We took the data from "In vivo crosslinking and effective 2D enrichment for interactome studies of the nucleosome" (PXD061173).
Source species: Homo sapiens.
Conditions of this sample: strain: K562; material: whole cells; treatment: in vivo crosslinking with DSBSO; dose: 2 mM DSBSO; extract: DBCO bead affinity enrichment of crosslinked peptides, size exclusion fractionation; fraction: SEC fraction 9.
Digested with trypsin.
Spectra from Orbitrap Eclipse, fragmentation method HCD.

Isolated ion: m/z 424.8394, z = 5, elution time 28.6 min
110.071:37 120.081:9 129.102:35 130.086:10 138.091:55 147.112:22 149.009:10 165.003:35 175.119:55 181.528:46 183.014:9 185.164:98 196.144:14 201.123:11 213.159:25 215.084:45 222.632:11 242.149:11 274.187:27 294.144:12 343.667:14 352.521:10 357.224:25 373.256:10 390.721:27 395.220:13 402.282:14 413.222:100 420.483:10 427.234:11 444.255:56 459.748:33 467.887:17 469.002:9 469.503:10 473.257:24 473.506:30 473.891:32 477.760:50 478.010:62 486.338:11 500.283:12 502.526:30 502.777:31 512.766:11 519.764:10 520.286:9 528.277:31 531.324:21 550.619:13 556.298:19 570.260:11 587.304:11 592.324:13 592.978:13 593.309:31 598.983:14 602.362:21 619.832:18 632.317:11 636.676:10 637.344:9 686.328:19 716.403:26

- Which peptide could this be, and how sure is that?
  IVLQKYHTINGHNAEVRK (99%)

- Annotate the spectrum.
  147.112 y1+ | 402.282 y3+ | 531.324 y4+ | 602.362 y5+ | 716.403 y6+ | 427.234 y7++ | 512.766 y9++ | 619.832 y11++ | 556.298 y14+++ | 598.983 y15+++ | 636.676 y16+++ | 213.159 b2+ | 129.102 y1-H2O+ | 130.086 y1-NH3+ | 185.164 a2+ | 110.071 imm(H)

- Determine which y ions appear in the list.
  y1, y3, y4, y5, y6, y7, y9, y11, y14, y15 and y16.

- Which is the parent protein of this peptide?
  Heterogeneous nuclear ribonucleoproteins A2/B1 (HNRNPA2B1, P22626), residues 169 to 186.

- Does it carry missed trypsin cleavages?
  Yes: after K5 and R17 (2 in all).

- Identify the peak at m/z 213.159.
  m/z: 213.159 | Ion: b2+ | Description: the first 2 residues (IV), charge 1+